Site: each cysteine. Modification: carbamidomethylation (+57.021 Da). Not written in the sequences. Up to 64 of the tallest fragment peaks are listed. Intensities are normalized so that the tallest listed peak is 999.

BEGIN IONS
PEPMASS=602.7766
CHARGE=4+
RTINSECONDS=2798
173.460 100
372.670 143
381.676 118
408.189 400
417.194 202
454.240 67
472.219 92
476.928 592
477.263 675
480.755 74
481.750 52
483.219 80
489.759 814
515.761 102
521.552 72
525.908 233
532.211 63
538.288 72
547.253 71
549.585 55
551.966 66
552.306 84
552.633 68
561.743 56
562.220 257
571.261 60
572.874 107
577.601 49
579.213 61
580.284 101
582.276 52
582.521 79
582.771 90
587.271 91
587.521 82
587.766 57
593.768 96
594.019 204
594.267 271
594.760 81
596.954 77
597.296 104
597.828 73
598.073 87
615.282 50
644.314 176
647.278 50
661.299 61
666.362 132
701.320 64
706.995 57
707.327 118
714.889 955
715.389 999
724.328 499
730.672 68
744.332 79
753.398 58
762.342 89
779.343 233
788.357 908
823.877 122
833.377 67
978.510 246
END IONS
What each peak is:
515.761  y9^2
580.284  y10^2 +E
644.314  y11^2 +Q
724.328  y12^2 +C
483.219  y12^3
788.357  y13^2 +Q
525.908  y13^3
823.877  y14^2 +A
549.585  y14^3
706.995  y19^3
730.672  y20^3 +A
547.253  b6
661.299  b7 +N
762.342  b8 +T
833.377  b9 +A
779.343  y13-18^2
597.296  b7-64
744.332  b8-18
707.327  y19^3+i
Likeliest peptide: M(ox)AASGLNTAQCQEGGHPQEHLR
ID confidence: probable, 90%
Molecular formula: C96H154N34O35S2 | Calculated mass: 2407.0757 Da | Precursor mass error: +0.7 ppm | Intensity explained: 28% | Bond coverage: 10 of 21 | Protein: Adenylate cyclase type 9 (Adcy9, P51830) | Position in protein: 1115-1136 | Observed mass: 2407.077 Da | Order not shown by the fragments: M1-A2, S4-L6, G14-R22

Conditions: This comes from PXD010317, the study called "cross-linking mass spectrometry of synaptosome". The sample was taken from Mus musculus. Sample conditions: run type: fraction series; strain: C57BL/6; material: hippocampus; extract: synaptosome fraction; treatment: DSSO cross-linking; fraction: SCX fraction 18. Enzymatic digestion was performed using trypsin. The instrument in this experiment was LTQ Orbitrap Elite; ions were fragmented by CID.